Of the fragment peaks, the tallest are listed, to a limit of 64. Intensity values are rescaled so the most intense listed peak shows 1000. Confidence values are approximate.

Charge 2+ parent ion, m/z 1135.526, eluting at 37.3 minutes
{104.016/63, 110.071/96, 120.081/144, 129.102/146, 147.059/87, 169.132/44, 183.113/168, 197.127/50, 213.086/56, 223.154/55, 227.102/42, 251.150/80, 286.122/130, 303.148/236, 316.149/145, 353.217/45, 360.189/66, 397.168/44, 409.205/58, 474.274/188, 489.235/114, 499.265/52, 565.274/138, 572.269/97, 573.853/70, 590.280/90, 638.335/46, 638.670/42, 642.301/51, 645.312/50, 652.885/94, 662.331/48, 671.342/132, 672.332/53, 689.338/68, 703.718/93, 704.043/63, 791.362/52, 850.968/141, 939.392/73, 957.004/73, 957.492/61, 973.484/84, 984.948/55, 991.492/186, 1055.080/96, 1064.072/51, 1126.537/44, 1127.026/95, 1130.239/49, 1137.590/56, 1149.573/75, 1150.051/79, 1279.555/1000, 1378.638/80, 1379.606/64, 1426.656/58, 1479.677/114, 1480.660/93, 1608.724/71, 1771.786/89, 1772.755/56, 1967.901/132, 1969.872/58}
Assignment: C(pam)KPVYETVPGWMQDISSCR
How sure: 40%
Alternative assignments: none of these - 60%
Precursor neutral mass: 2269.037 Da
Marked peaks: 565.274 is y(5), 939.392 is y(8), 1279.555 is y(11), 1378.638 is y(12), 1479.677 is y(13), 1608.724 is y(14), 1771.786 is y(15), 1967.901 is y(17), 303.148 is b(2), 499.265 is b(4), 662.331 is b(5), 791.362 is b(6), 991.492 is b(8), 286.122 is b(2)-NH3, 645.312 is b(5)-NH3, 973.484 is b(8)-H2O, 147.059 is a(1), 1126.537 is prec-H2O^2, 1127.026 is prec-NH3^2, 169.132 is internal PV-CO, 197.127 is internal PV, 316.149 is internal DIS, 360.189 is internal PVY, 489.235 is internal PVYE, 590.280 is internal PVYET

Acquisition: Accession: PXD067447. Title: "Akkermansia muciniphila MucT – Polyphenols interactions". Taxonomy: Akkermansia muciniphila ATCC BAA-835. Experimental condition: strain: MucT (ATCC BAA-835); material: cells; medium: basal medium; treatment: vehicle control; time: 12 h. Enzyme used for proteolysis: trypsin. Instrument used: Orbitrap Exploris 480. Fragmentation used: HCD.